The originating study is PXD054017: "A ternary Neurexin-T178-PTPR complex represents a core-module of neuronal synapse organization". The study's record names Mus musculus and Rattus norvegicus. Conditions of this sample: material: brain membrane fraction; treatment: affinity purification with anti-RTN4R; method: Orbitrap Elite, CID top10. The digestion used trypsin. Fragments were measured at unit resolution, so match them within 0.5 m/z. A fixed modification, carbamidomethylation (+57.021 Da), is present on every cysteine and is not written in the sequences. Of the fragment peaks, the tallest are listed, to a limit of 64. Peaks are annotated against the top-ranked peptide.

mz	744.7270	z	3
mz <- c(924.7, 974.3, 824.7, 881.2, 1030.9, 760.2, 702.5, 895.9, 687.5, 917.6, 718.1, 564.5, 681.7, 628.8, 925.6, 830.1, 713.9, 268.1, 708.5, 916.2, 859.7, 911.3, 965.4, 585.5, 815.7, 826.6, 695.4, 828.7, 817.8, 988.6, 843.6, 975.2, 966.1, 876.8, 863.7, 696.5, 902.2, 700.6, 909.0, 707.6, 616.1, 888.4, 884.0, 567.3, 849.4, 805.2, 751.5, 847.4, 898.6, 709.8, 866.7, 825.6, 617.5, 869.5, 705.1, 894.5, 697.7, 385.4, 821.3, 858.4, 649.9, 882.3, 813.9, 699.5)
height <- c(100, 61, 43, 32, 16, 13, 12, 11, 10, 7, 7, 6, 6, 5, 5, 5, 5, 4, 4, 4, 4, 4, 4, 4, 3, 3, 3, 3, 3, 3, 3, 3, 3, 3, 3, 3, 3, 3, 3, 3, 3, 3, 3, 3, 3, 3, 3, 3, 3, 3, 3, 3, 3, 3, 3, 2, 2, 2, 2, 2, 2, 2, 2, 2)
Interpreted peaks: b4 (385.4), y9^2 (564.5), b6 (585.5), y17^3 (687.5), y11^2 (702.5), y12^2 (760.2), y13^2 (824.7), y14^2 (881.2), y15^2 (924.7), y16^2 (974.3), y17^2 (1030.9)
Best candidate: ATIVSLEDFEQRLNQAIER (almost certain, 99%)
Modifications: none; Molecular formula: C96H158N28O33; Calculated monoisotopic mass: 2231.1546 Da; Precursor error: +2.0 ppm; Cleavages seen: 8 of 18; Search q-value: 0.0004; Neutral mass: 2231.159 Da; Stretches of unproven order: A1-T2, F9-E10, Q11-R19